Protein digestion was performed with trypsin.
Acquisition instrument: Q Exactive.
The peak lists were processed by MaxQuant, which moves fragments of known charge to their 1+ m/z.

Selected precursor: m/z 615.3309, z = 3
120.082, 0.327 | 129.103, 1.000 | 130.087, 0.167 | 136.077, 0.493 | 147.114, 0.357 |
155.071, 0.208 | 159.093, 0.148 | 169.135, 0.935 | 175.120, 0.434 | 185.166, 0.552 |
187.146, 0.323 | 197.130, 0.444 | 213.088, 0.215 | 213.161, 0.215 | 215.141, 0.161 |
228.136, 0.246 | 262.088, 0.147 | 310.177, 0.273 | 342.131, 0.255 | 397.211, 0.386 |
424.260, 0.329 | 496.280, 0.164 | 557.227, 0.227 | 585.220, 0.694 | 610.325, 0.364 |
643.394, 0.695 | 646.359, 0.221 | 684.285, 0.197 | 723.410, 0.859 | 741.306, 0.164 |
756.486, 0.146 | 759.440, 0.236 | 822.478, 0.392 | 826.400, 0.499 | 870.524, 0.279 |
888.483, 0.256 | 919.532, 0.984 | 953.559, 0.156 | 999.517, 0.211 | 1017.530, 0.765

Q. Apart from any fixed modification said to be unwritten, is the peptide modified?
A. No, there is none to report.

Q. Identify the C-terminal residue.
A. K, lysine.

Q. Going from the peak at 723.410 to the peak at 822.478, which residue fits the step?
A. The residue matching the gap of 99.068 is valine (V), residue mass 99.068.

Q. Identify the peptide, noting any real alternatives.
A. LKPDEGGEVPVLNVSYK (confidence 0.99)

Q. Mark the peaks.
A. y1-H2O at 129.103, y8 at 919.532, y6 at 723.410, int(PDEGGE) at 585.220, b8 at 826.400, imm Y at 136.077, y7 at 822.478, y3 at 397.211, y5 at 610.325, y1 at 147.114, int(PVLN) at 424.260, y2 at 310.177, int(PDE) at 342.131, y1-NH3 at 130.087, y4 at 496.280

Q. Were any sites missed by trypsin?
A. Count: 0.

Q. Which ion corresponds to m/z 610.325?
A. m/z 610.325 is y5: the last 5 residues (NVSYK), charge 1+.

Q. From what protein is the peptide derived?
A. ATP-binding cassette sub-family E member 1 (ABCE1, P61221), residues 396 to 412.